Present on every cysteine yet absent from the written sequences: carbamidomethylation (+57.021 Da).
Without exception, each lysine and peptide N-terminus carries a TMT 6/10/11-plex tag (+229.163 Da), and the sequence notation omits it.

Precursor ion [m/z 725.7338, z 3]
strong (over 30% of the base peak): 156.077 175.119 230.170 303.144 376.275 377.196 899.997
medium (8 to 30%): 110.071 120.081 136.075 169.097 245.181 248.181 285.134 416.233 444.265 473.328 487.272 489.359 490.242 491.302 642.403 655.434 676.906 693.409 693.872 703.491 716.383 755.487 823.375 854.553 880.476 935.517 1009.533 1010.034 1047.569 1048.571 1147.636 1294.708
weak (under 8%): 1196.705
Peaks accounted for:
mz,ion
136.075,Imm-Y
175.119,y1
230.170,tag ion
377.196,y3
416.233,b2
490.242,y8^2
642.403,b4
676.906,b10^2
755.487,b5
823.375,y7
854.553,b6
880.476,y15^2
899.997,b14^2
935.517,b15^2
1196.705,b9
Peptide: ADILLVVQDRPAYDAMR - high
PTMs: only the fixed ones
Matched intensity: 37%
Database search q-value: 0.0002
Neutral mass: 2174.180 Da
Order taken from the database: A1-D2, V7-D9, P11-D14

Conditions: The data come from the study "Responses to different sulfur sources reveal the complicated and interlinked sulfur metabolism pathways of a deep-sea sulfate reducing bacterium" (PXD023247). The sample material stems from Oceanidesulfovibrio marinus. Sample conditions: run type: fraction series; strain: CS1; material: cells. Proteolysis was carried out with trypsin. The instrument in this experiment was Q Exactive Plus; ions were fragmented by HCD.